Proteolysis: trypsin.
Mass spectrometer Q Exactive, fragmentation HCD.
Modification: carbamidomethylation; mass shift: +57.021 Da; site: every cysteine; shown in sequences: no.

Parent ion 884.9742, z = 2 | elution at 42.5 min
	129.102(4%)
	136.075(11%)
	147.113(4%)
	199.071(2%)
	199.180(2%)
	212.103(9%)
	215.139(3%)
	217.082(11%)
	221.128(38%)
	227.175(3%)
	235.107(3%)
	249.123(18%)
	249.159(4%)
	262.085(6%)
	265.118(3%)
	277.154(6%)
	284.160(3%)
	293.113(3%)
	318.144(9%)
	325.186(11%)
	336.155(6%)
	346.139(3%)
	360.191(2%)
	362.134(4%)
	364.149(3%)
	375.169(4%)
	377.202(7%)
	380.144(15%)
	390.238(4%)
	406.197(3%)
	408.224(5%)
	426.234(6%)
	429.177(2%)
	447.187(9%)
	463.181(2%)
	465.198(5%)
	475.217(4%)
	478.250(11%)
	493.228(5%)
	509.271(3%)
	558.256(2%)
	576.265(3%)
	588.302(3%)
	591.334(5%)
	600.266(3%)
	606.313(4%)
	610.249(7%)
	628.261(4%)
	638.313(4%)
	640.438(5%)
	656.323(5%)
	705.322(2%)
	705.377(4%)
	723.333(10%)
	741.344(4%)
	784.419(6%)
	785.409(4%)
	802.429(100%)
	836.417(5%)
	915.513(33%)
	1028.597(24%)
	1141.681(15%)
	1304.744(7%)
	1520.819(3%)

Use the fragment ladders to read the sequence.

With a charge of 2+, the precursor at m/z 884.9742 amounts to 1767.934 Da as a neutral molecule.

y series, read from the C-terminus, starting from water plus a proton (19.018):
y1 147.113: +128.095 = K
y3 377.202: +230.089 = maybe E + T, or M + V; order not shown
y4 478.250: +101.048 = T
y5 591.334: +113.084 = L/I
y6 705.377: +114.043 = N
y7 802.429: +97.052 = P
y8 915.513: +113.084 = L/I
y9 1028.597: +113.084 = L/I
y10 1141.681: +113.084 = L/I
y11 1304.744: +163.063 = Y
y13 1520.819: +216.075 = maybe D + T, or E + S; order not shown
From the last y ion up to MH+: 248.12 = maybe F + T; order not shown

b-ion series, N-terminus onward, starting at 1.007 (a proton):
b2 249.123: +248.116 = maybe F + T; order not shown
b3 336.155: +87.032 = S
b4 465.198: +129.043 = E
b5 628.261: +163.063 = Y
b6 741.344: +113.083 = L/I

These steps get as far as [gap 248.116]SEYLLLPNLT[gap 230.089]K, leaving the gaps open. Leu and Ile weigh the same, so both are written L.

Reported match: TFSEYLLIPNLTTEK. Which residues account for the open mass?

TF weighs 248.116, for the gap of 248.116.
TE weighs 230.090, for the gap of 230.089.
Peptide mass: 1767.929 Da (calculated).

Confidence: firm, 99%
Assignments:
  802.429 y7
  221.128 a2
  915.513 y8
  1028.597 y9
  249.123 b2
  380.144 internal-SEY
  1141.681 y10
  478.250 y4
  217.082 internal-SE
  325.186 internal-IPN
  136.075 immonium Y
  723.333 b6-H2O
  212.103 internal-PN
  318.144 b3-H2O
  447.187 b4-H2O
  610.249 b5-H2O
  1304.744 y11
  377.202 y3
  277.154 internal-YL
  784.419 y7-H2O
  336.155 b3
  426.234 internal-PNLT
  591.334 y5
  493.228 internal-SEYL
  656.323 internal-PNLTTE
  465.198 b4
  836.417 b7-H2O
  362.134 internal-SEY-H2O
  390.238 internal-YLL
  785.409 y7-NH3
  129.102 y1-H2O
  628.261 b5
  741.344 b6
  147.113 y1
  249.159 internal-YL-CO
  705.377 y6
  346.139 internal-FSE-H2O
  293.113 internal-EY
  235.107 internal-FS
  215.139 internal-LT
  1520.819 y13
  364.149 internal-FSE
  406.197 internal-EYL
  600.266 a5
  265.118 internal-EY-CO
  227.175 internal-LL
  199.180 internal-LL-CO
  199.071 internal-SE-H2O